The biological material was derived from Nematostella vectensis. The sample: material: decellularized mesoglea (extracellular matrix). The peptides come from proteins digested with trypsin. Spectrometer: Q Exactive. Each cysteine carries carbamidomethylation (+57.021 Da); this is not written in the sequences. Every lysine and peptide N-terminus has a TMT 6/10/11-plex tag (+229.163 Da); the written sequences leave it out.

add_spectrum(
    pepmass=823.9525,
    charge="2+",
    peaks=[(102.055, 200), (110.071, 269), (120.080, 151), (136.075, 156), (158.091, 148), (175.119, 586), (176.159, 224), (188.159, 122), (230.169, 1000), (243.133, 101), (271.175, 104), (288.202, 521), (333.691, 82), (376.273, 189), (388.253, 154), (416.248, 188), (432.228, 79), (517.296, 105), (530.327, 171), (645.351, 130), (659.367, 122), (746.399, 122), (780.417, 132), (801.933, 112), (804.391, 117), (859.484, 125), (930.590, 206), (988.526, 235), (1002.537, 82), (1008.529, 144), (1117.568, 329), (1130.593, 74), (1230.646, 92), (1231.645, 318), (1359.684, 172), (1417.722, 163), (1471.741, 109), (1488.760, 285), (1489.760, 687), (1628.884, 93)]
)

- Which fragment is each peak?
  230.169  whole tag
175.119  y(1)
288.202  y(2)
1117.568  b(7)
1231.645  y(10)
988.526  b(6)
102.055  E immonium
416.248  b(1)
1359.684  b(9)
530.327  y(4)
388.253  a(1)
158.091  y(1)-NH3
645.351  b(3)
859.484  b(5)
659.367  y(5)
746.399  b(4)
517.296  b(2)
271.175  y(2)-NH3
243.133  int(LE)
1230.646  b(8)
1002.537  y(8)
1130.593  y(9)

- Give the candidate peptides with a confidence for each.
  WTQTLEEIELR
Match confidence: 99%

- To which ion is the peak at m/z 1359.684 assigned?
  The ion b(9) accounts for m/z 1359.684: the first 9 residues (WTQTLEEIE), charge 1+.

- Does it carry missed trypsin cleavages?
  It has none.